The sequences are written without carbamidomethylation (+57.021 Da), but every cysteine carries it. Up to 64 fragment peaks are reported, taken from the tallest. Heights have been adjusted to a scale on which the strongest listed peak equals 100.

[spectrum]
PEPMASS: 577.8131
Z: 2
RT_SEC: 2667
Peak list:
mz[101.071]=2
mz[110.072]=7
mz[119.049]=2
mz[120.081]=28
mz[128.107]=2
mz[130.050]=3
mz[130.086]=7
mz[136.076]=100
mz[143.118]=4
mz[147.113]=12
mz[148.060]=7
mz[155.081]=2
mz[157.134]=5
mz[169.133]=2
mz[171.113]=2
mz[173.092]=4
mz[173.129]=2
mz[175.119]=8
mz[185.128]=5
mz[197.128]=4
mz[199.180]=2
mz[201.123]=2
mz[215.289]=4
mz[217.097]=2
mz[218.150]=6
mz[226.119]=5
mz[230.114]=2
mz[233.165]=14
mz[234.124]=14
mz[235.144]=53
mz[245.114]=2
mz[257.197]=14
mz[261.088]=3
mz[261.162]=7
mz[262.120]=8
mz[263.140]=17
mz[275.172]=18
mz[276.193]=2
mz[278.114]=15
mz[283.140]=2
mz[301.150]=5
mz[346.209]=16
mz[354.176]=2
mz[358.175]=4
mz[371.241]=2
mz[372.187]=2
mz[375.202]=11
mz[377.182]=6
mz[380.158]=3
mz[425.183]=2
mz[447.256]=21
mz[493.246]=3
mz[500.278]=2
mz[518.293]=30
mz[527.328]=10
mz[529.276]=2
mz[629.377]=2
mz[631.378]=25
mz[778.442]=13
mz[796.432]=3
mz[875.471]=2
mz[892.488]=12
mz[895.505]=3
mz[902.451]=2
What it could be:
1) VYNFLATAGAK - very high
Mods: none | Precursor error: -1.3 ppm | Explained intensity: 79% | Cleavages seen: 9 of 10 | Source protein: Aconitate hydratase, mitochondrial (Aco2, Q99KI0) | Organism: Mus musculus | Neutral mass: 1153.612 Da | Order taken from the database: V1-Y2
Marked peaks: 120.081: immonium F; 130.086: y1-NH3+; 136.076: immonium Y; 147.113: y1+; 155.081: AT-H2O internal; 157.134: LA-CO internal; 173.092: AT internal; 185.128: LA internal; 201.123: y2-NH3+; 218.150: y2+; 230.114: TAG internal; 233.165: FL-CO internal; 234.124: NF-CO internal; 235.144: a2+; 261.162: FL internal; 262.120: NF internal; 263.140: b2+; 275.172: y3+; 278.114: YN internal; 301.150: ATAG internal; 346.209: y4+; 375.202: NFL internal; 377.182: b3+; 425.183: YNF internal; 447.256: y5+; 500.278: y6-H2O+; 518.293: y6+; 631.378: y7+; 778.442: y8+; 892.488: y9+

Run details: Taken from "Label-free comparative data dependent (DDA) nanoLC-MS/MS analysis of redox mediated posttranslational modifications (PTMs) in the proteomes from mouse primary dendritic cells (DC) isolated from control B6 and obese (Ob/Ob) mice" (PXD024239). The material is from Mus musculus. enzyme=trypsin. Measurements were performed with Q Exactive HF as the instrument.